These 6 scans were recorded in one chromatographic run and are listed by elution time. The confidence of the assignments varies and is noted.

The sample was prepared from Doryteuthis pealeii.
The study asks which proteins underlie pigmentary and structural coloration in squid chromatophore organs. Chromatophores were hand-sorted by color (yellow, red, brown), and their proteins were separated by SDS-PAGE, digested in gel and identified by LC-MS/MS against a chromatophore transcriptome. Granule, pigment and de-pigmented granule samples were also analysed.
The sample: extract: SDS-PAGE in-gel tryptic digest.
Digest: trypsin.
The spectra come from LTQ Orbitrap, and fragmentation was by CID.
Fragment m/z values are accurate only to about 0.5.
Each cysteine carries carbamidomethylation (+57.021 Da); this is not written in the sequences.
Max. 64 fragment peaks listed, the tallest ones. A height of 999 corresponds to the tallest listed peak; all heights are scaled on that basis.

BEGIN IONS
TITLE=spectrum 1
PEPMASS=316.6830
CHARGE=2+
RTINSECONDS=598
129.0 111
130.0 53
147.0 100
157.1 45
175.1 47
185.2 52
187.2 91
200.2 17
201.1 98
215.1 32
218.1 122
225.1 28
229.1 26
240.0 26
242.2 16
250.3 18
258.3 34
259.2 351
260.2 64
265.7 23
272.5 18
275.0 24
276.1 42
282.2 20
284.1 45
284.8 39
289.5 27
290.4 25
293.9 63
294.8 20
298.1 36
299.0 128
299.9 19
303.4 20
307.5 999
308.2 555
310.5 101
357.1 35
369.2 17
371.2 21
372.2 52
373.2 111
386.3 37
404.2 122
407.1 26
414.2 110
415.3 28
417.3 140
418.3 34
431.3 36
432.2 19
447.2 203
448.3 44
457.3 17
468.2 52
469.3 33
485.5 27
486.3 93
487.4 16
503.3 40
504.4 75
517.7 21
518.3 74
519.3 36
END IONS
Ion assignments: no ion series assigned
Proposed sequence: none found

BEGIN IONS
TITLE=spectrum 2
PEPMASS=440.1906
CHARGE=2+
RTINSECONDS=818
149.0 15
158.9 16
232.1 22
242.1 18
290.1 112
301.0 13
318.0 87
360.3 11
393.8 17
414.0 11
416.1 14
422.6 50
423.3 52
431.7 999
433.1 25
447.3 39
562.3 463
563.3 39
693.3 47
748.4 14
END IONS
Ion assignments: 562.3 y5; 290.1 a2; 318.0 b2; 693.3 y6; 447.3 y4; 563.3 y5 13C; 433.1 b3; 232.1 y2; 360.3 y3
Proposed sequence: WMDSQGR (confidence 95%)
Chemical formula: C36H54N12O12S
Matched intensity: 41%

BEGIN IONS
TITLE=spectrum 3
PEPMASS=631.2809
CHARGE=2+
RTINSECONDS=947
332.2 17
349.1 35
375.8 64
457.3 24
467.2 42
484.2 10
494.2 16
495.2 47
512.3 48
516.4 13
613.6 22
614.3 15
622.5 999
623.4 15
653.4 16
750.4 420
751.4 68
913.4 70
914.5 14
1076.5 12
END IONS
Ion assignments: 622.5 p-H2O^2; 750.4 y7; 913.4 y8; 751.4 y7 13C; 375.8 y7^2; 512.3 b4; 495.2 b4-NH3; 349.1 b3; 457.3 y8^2; 332.2 b3-NH3; 494.2 b4-H2O; 914.5 y8 13C
Proposed sequence: QGYYPGSNYGR (confidence 90%)
Chemical formula: C56H76N16O18
Matched intensity: 93%

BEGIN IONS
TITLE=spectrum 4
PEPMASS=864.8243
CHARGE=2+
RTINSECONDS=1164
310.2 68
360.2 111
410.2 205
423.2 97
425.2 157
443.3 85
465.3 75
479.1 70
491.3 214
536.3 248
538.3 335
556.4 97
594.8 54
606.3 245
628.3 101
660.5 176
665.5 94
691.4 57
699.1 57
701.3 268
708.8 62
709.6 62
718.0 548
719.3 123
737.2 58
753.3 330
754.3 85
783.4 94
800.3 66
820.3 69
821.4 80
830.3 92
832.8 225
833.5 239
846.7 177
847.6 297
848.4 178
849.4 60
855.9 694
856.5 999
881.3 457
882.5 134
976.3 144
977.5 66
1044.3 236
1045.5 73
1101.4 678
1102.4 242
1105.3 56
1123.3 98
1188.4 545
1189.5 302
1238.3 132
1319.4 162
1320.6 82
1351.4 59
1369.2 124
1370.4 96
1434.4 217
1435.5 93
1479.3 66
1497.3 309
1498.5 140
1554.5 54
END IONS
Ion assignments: 855.9 p-H2O^2; 1101.4 y9; 718.0 y12^2; 1188.4 y10; 881.3 y7; 753.3 y6; 1497.3 b12; 1189.5 y10 13C; 606.3 y5; 1102.4 y9 13C; 1044.3 y8; 1434.4 y12; 491.3 y4; 410.2 b3; 660.5 y11^2; 1319.4 y11; 976.3 b8; 1498.5 b12 13C; 882.5 y7 13C; 1238.3 b10; 1369.2 b11; 360.2 y3; 628.3 b5; 1123.3 b9; 1370.4 b11 13C; 783.4 y13^2; 1435.5 y12 13C; 830.3 b7-H2O; 754.3 y6 13C; 1320.6 y11 13C; 1045.5 y8 13C; 820.3 a7; 1479.3 b12-H2O; 977.5 b8 13C; 708.8 y12-H2O^2; 1351.4 b11-H2O; 1105.3 b9-H2O; 594.8 y10^2; 1554.5 b13
Proposed sequence: YMDMSGYQM[Oxidation]DMQGR (confidence 99%)
Chemical formula: C69H105N19O25S4
Matched intensity: 64%

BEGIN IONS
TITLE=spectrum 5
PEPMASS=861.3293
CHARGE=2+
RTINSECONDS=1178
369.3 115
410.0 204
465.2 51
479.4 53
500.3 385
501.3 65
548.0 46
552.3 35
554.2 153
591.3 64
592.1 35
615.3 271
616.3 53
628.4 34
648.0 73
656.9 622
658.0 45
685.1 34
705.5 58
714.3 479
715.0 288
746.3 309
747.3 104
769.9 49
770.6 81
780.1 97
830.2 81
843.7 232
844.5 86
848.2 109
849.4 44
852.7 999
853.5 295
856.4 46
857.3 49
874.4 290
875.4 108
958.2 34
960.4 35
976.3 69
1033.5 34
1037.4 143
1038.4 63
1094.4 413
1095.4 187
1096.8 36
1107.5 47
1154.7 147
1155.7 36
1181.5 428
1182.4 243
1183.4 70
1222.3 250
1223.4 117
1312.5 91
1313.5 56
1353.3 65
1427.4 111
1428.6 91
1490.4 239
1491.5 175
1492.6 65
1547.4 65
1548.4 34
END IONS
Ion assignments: 852.7 p-H2O^2; 656.9 y11^2; 714.3 y12^2; 1181.5 y10; 1094.4 y9; 500.3 y4; 746.3 y6; 874.4 y7; 615.3 y5; 1222.3 b10; 1182.4 y10 13C; 1490.4 b12; 410.0 b3; 1095.4 y9 13C; 1491.5 b12 13C; 1037.4 y8; 1223.4 b10 13C; 369.3 y3; 1427.4 y12; 848.2 b7; 875.4 y7 13C; 747.3 y6 13C; 780.1 y13^2; 1312.5 y11; 1428.6 y12 13C; 830.2 b7-H2O; 976.3 b8; 501.3 y4 13C; 1353.3 b11; 1547.4 b13; 591.3 y10^2; 1038.4 y8 13C; 1313.5 y11 13C; 616.3 y5 13C; 857.3 y7-NH3; 1107.5 b9; 548.0 y9^2; 856.4 y7-H2O; 685.1 b6; 628.4 b5; 958.2 b8-H2O; 1548.4 b13 13C
Proposed sequence: YMDMSGYQMDMHGR (confidence 99%)
Chemical formula: C70H104N20O23S4
Matched intensity: 79%

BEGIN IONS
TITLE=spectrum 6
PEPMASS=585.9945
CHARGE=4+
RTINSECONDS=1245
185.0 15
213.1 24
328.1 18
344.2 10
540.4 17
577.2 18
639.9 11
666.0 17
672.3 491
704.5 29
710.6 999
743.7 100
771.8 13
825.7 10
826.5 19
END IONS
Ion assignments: 710.6 y17^3; 672.3 y16^3; 743.7 y18^3; 704.5 y17-H2O^3; 213.1 b2
Proposed sequence: IVDPGHYFAM[Oxidation]DDHYMENDR (confidence 45%); IVDPGHYFAMDDHYM[Oxidation]ENDR (confidence 25%); IVDP[Oxidation]GHYFAMDDHYMENDR (confidence 10%)